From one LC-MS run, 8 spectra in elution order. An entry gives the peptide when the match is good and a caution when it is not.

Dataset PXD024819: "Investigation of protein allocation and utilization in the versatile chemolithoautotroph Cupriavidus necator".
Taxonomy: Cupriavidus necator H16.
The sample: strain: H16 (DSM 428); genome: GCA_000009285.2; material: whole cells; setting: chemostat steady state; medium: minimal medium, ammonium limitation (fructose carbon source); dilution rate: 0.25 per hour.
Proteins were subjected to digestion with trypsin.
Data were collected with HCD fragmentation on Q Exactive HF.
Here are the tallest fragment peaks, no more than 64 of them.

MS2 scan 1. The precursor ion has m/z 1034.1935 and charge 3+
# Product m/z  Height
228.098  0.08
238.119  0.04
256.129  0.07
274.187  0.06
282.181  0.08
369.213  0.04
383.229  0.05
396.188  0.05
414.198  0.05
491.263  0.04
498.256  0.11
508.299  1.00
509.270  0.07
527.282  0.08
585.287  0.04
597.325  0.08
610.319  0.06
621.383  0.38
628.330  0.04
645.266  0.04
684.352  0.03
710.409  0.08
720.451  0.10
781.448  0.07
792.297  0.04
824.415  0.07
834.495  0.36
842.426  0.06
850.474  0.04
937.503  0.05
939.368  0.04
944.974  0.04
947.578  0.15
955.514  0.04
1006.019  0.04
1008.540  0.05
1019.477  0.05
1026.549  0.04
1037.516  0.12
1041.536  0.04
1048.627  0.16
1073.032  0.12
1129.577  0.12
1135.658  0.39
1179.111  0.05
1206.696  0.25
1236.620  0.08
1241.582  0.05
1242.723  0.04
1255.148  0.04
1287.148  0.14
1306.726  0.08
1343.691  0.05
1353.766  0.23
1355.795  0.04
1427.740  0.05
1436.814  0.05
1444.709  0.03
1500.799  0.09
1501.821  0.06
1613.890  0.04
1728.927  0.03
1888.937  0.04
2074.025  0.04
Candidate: GTSPALTDVLAGQC(cam)DLM(ox)FASTINVLPHVR at M+1
Confidence: 99%
Modified residues: carbamidomethylation on C14 and oxidation on M17; Protein match: Probable extra-cytoplasmic solute receptor (H16_B0053, Q0K565)
Fragment matches:
ion	m/z
y(4)	508.299
y(10)	1135.658
y(5)	621.383
y(7)	834.495
y(11)	1206.696
y(12)	1353.766
y(9)	1048.627
y(8)	947.578
y(23)(2+)	1287.148
y(19)(2+)	1073.032
y(18)(2+)	1037.516
y(20)(2+)	1129.577
int(PALTD)	498.256
y(6)	720.451
y(13)	1500.799
b(3)-H2O	228.098
b(6)	527.282
y(22)(2+)	1236.620
int(PALTDV)	597.325
int(PAL)	282.181
b(9)-H2O	824.415
int(SPA)	256.129
b(6)-H2O	509.270
b(7)-H2O	610.319
b(9)	842.426
y(2)	274.187
b(5)	414.198
b(10)-H2O	937.503
b(5)-H2O	396.188
y(24)(2+)	1343.691
y(21)(2+)	1179.111
int(PALT)	383.229
b(11)-H2O	1008.540
y(26)(2+)	1427.740
y(23)-CH4SO(2+)	1255.148
int(SPA-H2O)	238.119
b(10)	955.514
b(7)	628.330
b(11)	1026.549
y(16)	1888.937
int(SPAL)	369.213
y(18)	2074.025
y(16)(2+)	944.974
y(14)	1613.890

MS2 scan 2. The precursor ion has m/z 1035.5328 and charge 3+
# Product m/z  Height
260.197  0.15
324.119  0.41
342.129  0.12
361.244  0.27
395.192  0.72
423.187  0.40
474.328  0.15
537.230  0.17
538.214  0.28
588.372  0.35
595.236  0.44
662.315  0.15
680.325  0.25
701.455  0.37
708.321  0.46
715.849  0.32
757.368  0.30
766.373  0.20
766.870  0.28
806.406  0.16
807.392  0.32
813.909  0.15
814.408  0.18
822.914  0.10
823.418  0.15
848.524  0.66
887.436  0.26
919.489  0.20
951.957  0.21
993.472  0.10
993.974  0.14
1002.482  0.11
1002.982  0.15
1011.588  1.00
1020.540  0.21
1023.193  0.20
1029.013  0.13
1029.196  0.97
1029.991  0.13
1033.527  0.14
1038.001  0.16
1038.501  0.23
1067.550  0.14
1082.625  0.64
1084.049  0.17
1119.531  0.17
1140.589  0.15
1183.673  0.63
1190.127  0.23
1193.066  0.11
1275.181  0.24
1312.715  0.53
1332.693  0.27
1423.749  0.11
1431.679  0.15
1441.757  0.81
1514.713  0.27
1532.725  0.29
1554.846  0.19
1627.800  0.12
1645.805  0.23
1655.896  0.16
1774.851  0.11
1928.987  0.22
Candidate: QPDVDGIVITHGTDTIEETAYFLNLTLK at M+1
Confidence: 99%
Modified residues: none; Protein match: Asparaginase (ansA, Q0KAG0)
Fragment matches:
ion	m/z
y(8)	1011.588
prec-H2O(3+)	1029.196
y(12)	1441.757
y(7)	848.524
y(9)	1082.625
y(10)	1183.673
y(11)	1312.715
b(7)-NH3	708.321
b(6)-NH3	595.236
b(3)-NH3	324.119
b(4)-NH3	423.187
y(6)	701.455
y(5)	588.372
b(14)-H2O(2+)	715.849
b(8)-NH3	807.392
b(15)-NH3	1532.725
b(5)-NH3	538.214
b(15)-NH3(2+)	766.870
y(24)(2+)	1332.693
y(3)	361.244
b(17)-H2O(2+)	887.436
y(23)(2+)	1275.181
b(20)-NH3(2+)	1038.501
y(21)(2+)	1190.127
b(16)-NH3	1645.805
y(17)	1928.987
b(10)-H2O	1020.540
b(18)-H2O(2+)	951.957
b(9)-H2O	919.489
b(15)-H2O(2+)	766.373
y(13)	1554.846
b(21)-H2O(2+)	1119.531
b(5)-H2O	537.230
y(19)(2+)	1084.049
b(8)-H2O	806.406
b(20)-H2O(2+)	1038.001
y(14)	1655.896
b(19)-NH3(2+)	1002.982
b(16)-H2O(2+)+i	823.418
y(4)	474.328
y(20)(2+)	1140.589
b(14)-NH3	1431.679
y(2)	260.197
y(18)(2+)	1033.527
b(17)-NH3	1774.851
y(12)-H2O	1423.749
b(19)-H2O(2+)	1002.482
b(22)-H2O(2+)	1193.066
b(16)-H2O(2+)	822.914

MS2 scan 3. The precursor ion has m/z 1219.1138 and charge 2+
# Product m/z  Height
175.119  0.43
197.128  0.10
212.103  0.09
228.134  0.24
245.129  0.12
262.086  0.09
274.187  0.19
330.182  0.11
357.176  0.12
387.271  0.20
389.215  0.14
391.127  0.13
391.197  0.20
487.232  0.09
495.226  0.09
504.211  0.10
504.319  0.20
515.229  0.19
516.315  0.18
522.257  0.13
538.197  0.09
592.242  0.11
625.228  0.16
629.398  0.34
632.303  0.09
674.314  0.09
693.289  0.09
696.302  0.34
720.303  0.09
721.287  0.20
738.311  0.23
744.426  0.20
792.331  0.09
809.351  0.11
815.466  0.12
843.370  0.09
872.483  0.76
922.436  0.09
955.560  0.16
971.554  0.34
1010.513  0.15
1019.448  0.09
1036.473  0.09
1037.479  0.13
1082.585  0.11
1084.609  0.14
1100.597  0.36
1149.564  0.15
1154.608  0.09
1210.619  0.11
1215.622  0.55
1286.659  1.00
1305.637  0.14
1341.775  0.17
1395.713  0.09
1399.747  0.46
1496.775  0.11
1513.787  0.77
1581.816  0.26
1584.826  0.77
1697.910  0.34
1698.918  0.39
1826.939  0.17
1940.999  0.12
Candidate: ISFM(ox)NELANLADEVGADIELVR at M+2
Confidence: 99%
Modified residues: oxidation on M4; Protein match: UDP-glucose 6-dehydrogenase (ugd, Q0KDH2)
Fragment matches:
ion	m/z
y(12)	1286.659
y(15)	1584.826
y(14)	1513.787
y(8)	872.483
y(11)	1215.622
y(13)	1399.747
y(1)	175.119
y(16)+i	1698.918
y(10)	1100.597
y(5)	629.398
y(9)	971.554
y(16)	1697.910
int(NL)	228.134
b(6)	738.311
y(3)	387.271
y(6)	744.426
b(6)-NH3	721.287
y(2)	274.187
y(4)	516.315
y(17)	1826.939
b(10)	1149.564
b(9)+i	1037.479
int(M(ox)NE)	391.127
int(NEL)	357.176
y(18)	1940.999
y(7)	815.466
b(3)-H2O	330.182
y(10)-H2O	1082.585
b(5)-NH3	592.242
int(M(ox)NEL)	504.211
b(9)-NH3	1019.448
b(9)	1036.473
int(M(ox)N)	262.086
b(6)-H2O	720.303
int(FM(ox)NE)	538.197
b(8)	922.436
b(4)	495.226
b(6)-CH4SO	674.314

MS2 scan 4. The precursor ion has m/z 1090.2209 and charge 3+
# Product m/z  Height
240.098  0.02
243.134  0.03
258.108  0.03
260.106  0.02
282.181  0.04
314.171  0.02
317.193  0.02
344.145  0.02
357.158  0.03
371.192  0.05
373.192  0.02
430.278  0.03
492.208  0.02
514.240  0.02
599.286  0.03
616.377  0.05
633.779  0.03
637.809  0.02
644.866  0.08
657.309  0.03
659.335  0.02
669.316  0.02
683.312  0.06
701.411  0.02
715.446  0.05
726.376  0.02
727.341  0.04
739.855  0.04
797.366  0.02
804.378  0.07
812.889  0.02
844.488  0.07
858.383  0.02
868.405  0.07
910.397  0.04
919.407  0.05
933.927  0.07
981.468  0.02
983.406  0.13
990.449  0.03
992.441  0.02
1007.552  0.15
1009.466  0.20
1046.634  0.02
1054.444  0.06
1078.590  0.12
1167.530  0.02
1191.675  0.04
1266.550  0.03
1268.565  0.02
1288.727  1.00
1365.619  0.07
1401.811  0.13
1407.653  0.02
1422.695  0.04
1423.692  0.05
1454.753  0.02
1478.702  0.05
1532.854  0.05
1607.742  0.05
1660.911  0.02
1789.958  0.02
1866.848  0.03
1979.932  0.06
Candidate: AAWNAMQHVPC(cam)VLEQMLPLAYEVSVLAAR at M+1
Confidence: 99%
Modified residues: carbamidomethylation on C11; Protein match: N5-carboxyaminoimidazole ribonucleotide synthase (purK, Q0KE51)
Fragment matches:
ion	m/z
y(12)	1288.727
b(9)	1009.466
y(9)	1007.552
y(13)	1401.811
y(10)	1078.590
y(12)(2+)	644.866
b(12)	1365.619
y(8)	844.488
b(15)(2+)	868.405
b(14)(2+)	804.378
b(16)(2+)	933.927
b(17)	1979.932
b(12)(2+)	683.312
y(6)	616.377
y(14)	1532.854
y(7)	715.446
b(14)	1607.742
int(LEQ)	371.192
b(13)	1478.702
b(13)(2+)	739.855
b(8)	910.397
int(PC(cam)VLEQ)	727.341
y(11)	1191.675
int(PLA)	282.181
b(11)(2+)	633.779
int(LE)	243.134
int(EQ)	258.108
b(11)	1266.550
y(4)	430.278
b(16)	1866.848
int(PC(cam)VLE)	599.286
int(VPC(cam))	357.158
y(15)	1660.911
y(13)(2+)	701.411
y(3)	317.193
b(5)	514.240
int(EQ-H2O)	240.098
int(MQ)	260.106
y(16)	1789.958
int(C(cam)VL)	373.192
b(17)-H2O(2+)	981.468
b(9)-NH3	992.441

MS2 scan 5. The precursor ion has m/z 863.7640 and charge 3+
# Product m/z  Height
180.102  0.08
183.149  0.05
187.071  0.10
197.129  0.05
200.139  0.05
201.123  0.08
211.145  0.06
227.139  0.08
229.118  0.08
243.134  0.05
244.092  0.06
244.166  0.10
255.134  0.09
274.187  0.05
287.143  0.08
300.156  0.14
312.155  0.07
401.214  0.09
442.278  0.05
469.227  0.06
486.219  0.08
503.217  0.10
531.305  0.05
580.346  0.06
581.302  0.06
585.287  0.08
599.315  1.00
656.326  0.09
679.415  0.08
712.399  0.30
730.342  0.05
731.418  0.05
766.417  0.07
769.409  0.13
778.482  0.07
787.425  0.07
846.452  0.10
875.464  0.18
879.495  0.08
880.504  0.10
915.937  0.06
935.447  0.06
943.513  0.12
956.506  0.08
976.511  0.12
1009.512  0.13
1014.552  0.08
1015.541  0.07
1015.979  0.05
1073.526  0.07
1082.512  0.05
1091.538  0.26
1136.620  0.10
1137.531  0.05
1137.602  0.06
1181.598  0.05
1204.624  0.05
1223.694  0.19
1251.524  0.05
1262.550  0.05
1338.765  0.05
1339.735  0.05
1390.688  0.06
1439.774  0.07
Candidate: GELGEVAIMN(deam)LADALDTYIPTPER
Confidence: 95%
Modified residues: deamidation on N10; Protein match: Elongation factor Tu (tuf1, Q0K5Z9)
Fragment matches:
ion	m/z
y(5)	599.315
y(6)	712.399
y(9)	1091.538
y(7)	875.464
b(3)	300.156
b(8)	769.409
y(8)	976.511
b(2)	187.071
y(3)	401.214
b(7)	656.326
b(5)	486.219
b(6)	585.287
int(EV-CO)	201.123
int(EV)	229.118
y(9)-H2O	1073.526
int(IP)	211.145
y(12)	1390.688
y(5)-H2O	581.302
y(10)	1204.624
int(IP-CO)	183.149
int(EL)	243.134
b(12)-H2O	1181.598

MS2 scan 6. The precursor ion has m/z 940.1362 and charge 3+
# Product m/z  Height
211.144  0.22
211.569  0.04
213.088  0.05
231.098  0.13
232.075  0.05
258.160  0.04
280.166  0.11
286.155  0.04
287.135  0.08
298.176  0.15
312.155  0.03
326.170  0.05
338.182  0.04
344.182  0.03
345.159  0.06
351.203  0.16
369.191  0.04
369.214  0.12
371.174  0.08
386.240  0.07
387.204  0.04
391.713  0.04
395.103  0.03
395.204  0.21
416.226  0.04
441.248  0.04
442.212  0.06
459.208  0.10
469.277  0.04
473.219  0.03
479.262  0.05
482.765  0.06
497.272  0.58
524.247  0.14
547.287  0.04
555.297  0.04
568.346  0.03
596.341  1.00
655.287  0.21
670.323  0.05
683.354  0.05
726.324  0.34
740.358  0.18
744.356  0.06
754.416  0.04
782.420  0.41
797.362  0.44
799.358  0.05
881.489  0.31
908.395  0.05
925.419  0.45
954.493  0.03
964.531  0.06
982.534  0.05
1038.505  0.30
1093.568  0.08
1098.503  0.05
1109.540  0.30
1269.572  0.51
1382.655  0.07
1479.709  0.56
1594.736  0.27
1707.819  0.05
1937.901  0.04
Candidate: (+26)-ALSAQVWVTEIDPIC(cam)ALQAAMEGYR
Confidence: 90%
Modified residues: an acetaldehyde adduct on the N-terminus and carbamidomethylation on C15; Protein match: Adenosylhomocysteinase (ahcY, Q0KF25)
Fragment matches:
ion	m/z
b(6)	596.341
b(5)	497.272
y(13)	1479.709
y(11)	1269.572
y(8)	925.419
y(7)	797.362
b(7)	782.420
y(6)	726.324
b(8)	881.489
y(9)	1038.505
y(10)	1109.540
y(14)	1594.736
b(2)	211.144
y(3)	395.204
y(5)	655.287
y(13)(2+)	740.358
b(4)-H2O	351.203
b(3)	298.176
y(4)	524.247
int(TE)	231.098
b(4)	369.214
b(3)-H2O	280.166
int(TEID)	459.208
b(10)-H2O	1093.568
int(SAQ)	287.135
int(PIC(cam))	371.174
y(12)	1382.655
int(IC(cam)A)	345.159
b(9)-H2O	964.531
int(PIC(cam)A)	442.212
b(9)	982.534
b(5)-H2O	479.262
int(DP)	213.088
y(15)	1707.819
int(C(cam)A)	232.075
y(8)-NH3	908.395
int(IDP)	326.170
int(PIC(cam)ALQ)	683.354
y(2)	338.182
y(17)	1937.901
int(PIC(cam)AL)	555.297
int(WVT)	387.204
int(VW-CO)	258.160
int(WVT-H2O)	369.191
int(VW)	286.155
a(5)	469.277
a(6)	568.346
int(TEI)	344.182
int(C(cam)ALQ)	473.219

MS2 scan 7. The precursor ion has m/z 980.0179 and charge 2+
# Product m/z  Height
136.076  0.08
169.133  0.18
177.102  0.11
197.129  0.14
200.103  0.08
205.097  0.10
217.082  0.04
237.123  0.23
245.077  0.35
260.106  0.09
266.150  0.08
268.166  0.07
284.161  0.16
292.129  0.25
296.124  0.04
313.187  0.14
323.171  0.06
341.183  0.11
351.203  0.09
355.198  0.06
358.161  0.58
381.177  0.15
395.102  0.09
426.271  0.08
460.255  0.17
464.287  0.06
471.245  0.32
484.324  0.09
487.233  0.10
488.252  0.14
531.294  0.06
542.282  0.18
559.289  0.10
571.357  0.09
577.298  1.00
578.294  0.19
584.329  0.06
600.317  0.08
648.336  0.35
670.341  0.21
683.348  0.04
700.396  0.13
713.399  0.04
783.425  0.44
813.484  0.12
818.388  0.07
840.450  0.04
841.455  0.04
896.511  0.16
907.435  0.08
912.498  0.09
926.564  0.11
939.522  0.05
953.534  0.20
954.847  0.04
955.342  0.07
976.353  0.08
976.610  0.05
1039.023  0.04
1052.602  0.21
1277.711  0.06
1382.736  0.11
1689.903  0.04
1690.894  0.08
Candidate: DELIAQLLGVMQAPVSGFA
Confidence: 50%
Next best: DELLAQLLGVMQAPVSGFA [50%]
Fragment matches for the leading candidate:
ion	m/z
y(6)	577.298
b(3)	358.161
b(7)	783.425
b(2)	245.077
y(7)	648.336
b(4)	471.245
int(SGF)	292.129
y(2)	237.123
b(6)	670.341
b(10)	1052.602
b(9)	953.534
int(PV-CO)	169.133
b(5)	542.282
b(8)	896.511
int(PVS)	284.161
y(4)	381.177
int(PV)	197.129
int(IAQ)	313.187
int(PVSGF)	488.252
int(PVSG)	341.183
b(13)	1382.736
int(GF-CO)	177.102
int(GF)	205.097
y(6)-H2O	559.289
int(MQ)	260.106
y(9)	907.435
int(LIAQ)	426.271
int(AQ)	200.103
int(PVS-H2O)	266.150
int(APV)	268.166
int(APVS)	355.198
a(2)	217.082

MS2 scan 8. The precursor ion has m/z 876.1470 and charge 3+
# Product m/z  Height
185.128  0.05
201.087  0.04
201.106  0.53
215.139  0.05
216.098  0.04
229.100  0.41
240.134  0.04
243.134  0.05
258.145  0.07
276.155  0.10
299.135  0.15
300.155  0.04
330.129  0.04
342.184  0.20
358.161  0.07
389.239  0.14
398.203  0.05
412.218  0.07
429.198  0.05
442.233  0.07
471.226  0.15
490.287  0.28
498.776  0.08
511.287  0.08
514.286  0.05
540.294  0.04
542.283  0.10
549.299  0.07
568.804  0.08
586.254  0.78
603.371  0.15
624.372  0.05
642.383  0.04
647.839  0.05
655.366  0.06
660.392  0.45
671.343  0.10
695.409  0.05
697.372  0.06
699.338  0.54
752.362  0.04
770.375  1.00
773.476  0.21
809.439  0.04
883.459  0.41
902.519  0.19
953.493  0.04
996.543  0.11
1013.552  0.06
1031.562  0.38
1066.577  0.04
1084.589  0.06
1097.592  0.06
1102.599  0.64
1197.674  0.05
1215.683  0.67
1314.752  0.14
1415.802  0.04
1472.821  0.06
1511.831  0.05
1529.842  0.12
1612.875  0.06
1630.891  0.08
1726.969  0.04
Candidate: (+26)-AMLEDIAILTGGTVIAEEIGLTLEK
Confidence: 90%
Modified residues: an acetaldehyde adduct on the N-terminus; Protein match: Chaperonin GroEL (groEL, Q0KDR7)
Fragment matches:
ion	m/z
b(7)	770.375
b(5)	586.254
y(11)	1215.683
y(10)	1102.599
b(6)	699.338
a(2)	201.106
y(6)	660.392
b(2)	229.100
b(8)	883.459
y(9)	1031.562
y(4)	490.287
y(7)	773.476
b(3)	342.184
y(8)	902.519
y(5)	603.371
b(4)	471.226
y(12)	1314.752
y(3)	389.239
y(15)	1529.842
b(9)	996.543
y(2)	276.155
a(6)	671.343
y(16)	1630.891
y(2)-H2O	258.145
int(LED)	358.161
y(10)-H2O	1084.589
y(14)	1472.821
y(16)-H2O	1612.875
b(10)	1097.592
y(9)-H2O	1013.552
int(LT)	215.139
y(15)-H2O	1511.831
int(EDIA)	429.198
int(LE)	243.134
int(IA)	185.128
y(11)-H2O	1197.674
int(TGG)	216.098
int(DIA)	300.155
y(13)	1415.802
y(6)-H2O	642.383
int(AE)	201.087
b(7)-H2O	752.362
int(AEE)	330.129